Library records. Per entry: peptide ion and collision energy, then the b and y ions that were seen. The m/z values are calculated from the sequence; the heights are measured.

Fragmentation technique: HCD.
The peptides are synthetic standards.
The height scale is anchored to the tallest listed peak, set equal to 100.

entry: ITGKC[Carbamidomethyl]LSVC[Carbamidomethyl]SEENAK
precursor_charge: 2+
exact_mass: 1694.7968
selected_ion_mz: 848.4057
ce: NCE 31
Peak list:
<147.113, 18> (y1)
<215.139, 15> (b2)
<218.150, 14> (y2)
<272.160, 3> (b3)
<332.193, 30> (y3)
<400.255, 15> (b4)
<461.235, 19> (y4)
<560.286, 53> (b5)
<590.278, 11> (y5)
<648.782, 7> (y11(2+))
<673.370, 28> (b6)
<677.310, 25> (y6)
<712.829, 18> (y12(2+))
<741.340, 64> (y13(2+))
<760.402, 10> (b7)
<775.353, 14> (b14(2+))
<791.864, 71> (y14(2+))
<837.341, 62> (y7)
<859.471, 14> (b8)
<936.409, 35> (y8)
<1019.501, 5> (b9)
<1023.441, 100> (y9)
<1106.533, 3> (b10)
<1136.525, 61> (y10)
<1296.556, 94> (y11)
<1364.618, 5> (b12)
<1424.651, 3> (y12)
<1481.672, 17> (y13)
<1549.698, 5> (b14)
$$$$

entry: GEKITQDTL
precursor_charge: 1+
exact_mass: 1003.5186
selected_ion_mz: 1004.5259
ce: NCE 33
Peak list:
<187.071, 4> (b2)
<315.166, 26> (b3)
<348.177, 4> (y3)
<428.250, 100> (b4)
<476.235, 6> (y4)
<529.298, 39> (b5)
<577.283, 11> (y5)
<657.357, 23> (b6)
<690.367, 5> (y6)
<772.384, 32> (b7)
<818.462, 16> (y7)
<873.431, 14> (b8)
$$$$

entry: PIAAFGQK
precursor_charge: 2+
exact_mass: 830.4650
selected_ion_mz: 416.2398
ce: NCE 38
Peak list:
<147.113, 68> (y1)
<211.144, 38> (b2)
<240.134, 23> (y4(2+))
<275.171, 17> (y2)
<282.181, 25> (b3)
<332.193, 62> (y3)
<353.218, 16> (b4)
<479.261, 57> (y4)
<550.298, 31> (y5)
<621.336, 100> (y6)
<734.420, 32> (y7)
$$$$

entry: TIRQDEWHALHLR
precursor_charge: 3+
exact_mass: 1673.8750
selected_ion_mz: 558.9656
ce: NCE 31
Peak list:
<175.119, 31> (y1)
<186.124, 2> (b3(2+))
<215.139, 6> (b2)
<288.203, 7> (y2)
<305.195, 4> (y5(2+))
<371.240, 5> (b3)
<372.188, 2> (b6(2+))
<373.725, 49> (y6(2+))
<425.262, 23> (y3)
<465.227, 5> (b7(2+))
<466.764, 25> (y7(2+))
<531.286, 19> (y8(2+))
<533.757, 50> (b8(2+))
<538.346, 48> (y4)
<569.275, 38> (b9(2+))
<609.383, 100> (y5)
<614.326, 27> (b5)
<625.817, 7> (b10(2+))
<652.828, 4> (y10(2+))
<694.347, 9> (b11(2+))
<743.368, 50> (b6)
<746.442, 23> (y6)
<787.421, 3> (y12(2+))
<929.448, 44> (b7)
<1250.628, 2> (b10)
$$$$

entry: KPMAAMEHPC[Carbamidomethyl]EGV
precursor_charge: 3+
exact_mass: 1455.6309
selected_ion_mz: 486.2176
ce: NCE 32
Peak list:
<118.086, 77> (y1)
<175.108, 73> (y2)
<226.155, 31> (b2)
<357.195, 12> (b3)
<428.233, 31> (b4)
<448.710, 37> (b8(2+))
<497.236, 17> (b9(2+))
<499.270, 50> (b5)
<561.234, 19> (y5)
<577.251, 99> (b10(2+))
<630.310, 9> (b6)
<641.773, 50> (b11(2+))
<670.283, 74> (b12(2+))
<759.353, 39> (b7)
<896.412, 100> (b8)
$$$$

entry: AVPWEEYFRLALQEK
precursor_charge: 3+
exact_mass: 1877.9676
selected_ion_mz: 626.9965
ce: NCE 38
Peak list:
<147.113, 53> (y1)
<171.113, 44> (b2)
<259.153, 6> (y4(2+))
<276.155, 44> (y2)
<404.214, 19> (y3)
<502.798, 4> (y8(2+))
<517.298, 21> (y4)
<583.287, 5> (b5)
<584.330, 16> (y9(2+))
<588.335, 12> (y5)
<648.851, 30> (y10(2+))
<701.419, 12> (y6)
<713.372, 82> (y11(2+))
<806.412, 100> (y12(2+))
<854.938, 28> (y13(2+))
<857.520, 10> (y7)
<1004.589, 19> (y8)
<1167.652, 22> (y9)
<1296.695, 28> (y10)
<1425.737, 27> (y11)
<1611.817, 11> (y12)
$$$$

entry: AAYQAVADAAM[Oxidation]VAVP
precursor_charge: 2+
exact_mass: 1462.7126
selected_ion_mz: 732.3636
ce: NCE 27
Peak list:
<116.071, 100> (y1)
<215.139, 38> (y2)
<306.145, 14> (b3)
<434.203, 18> (b4)
<505.241, 39> (b5)
<604.309, 67> (b6)
<675.346, 25> (b7)
<790.373, 14> (b8)
<861.410, 18> (b9)
<932.447, 27> (b10)
<1079.483, 100> (b11)
<1178.551, 27> (b12)
<1249.588, 38> (b13)
$$$$

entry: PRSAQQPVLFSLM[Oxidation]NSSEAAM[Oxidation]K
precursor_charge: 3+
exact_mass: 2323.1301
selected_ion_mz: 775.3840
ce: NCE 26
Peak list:
<147.113, 13> (y1)
<254.161, 4> (b2)
<294.148, 17> (y2)
<334.677, 25> (b6(2+))
<365.185, 18> (y3)
<383.204, 47> (b7(2+))
<412.230, 3> (b4)
<432.738, 75> (b8(2+))
<436.222, 18> (y4)
<489.280, 40> (b9(2+))
<500.707, 17> (y9(2+))
<540.289, 15> (b5)
<557.249, 16> (y10(2+))
<562.814, 22> (b10(2+))
<565.265, 10> (y5)
<600.765, 9> (y11(2+))
<606.330, 26> (b11(2+))
<652.297, 26> (y6)
<662.872, 4> (b12(2+))
<668.347, 100> (b6)
<674.300, 8> (y12(2+))
<730.842, 6> (y13(2+))
<736.390, 11> (b13(2+))
<739.329, 23> (y7)
<793.411, 9> (b14(2+))
<828.902, 10> (y15(2+))
<836.927, 4> (b15(2+))
<853.372, 52> (y8)
<864.469, 48> (b8)
<977.553, 53> (b9)
<980.483, 5> (b18(2+))
<992.479, 3> (y18(2+))
<1000.407, 54> (y9)
<1016.002, 4> (b19(2+))
<1113.491, 18> (y10)
<1124.621, 27> (b10)
<1200.524, 40> (y11)
<1211.653, 14> (b11)
<1324.737, 11> (b12)
<1347.592, 29> (y12)
<1460.676, 17> (y13)
<1656.797, 2> (y15)
$$$$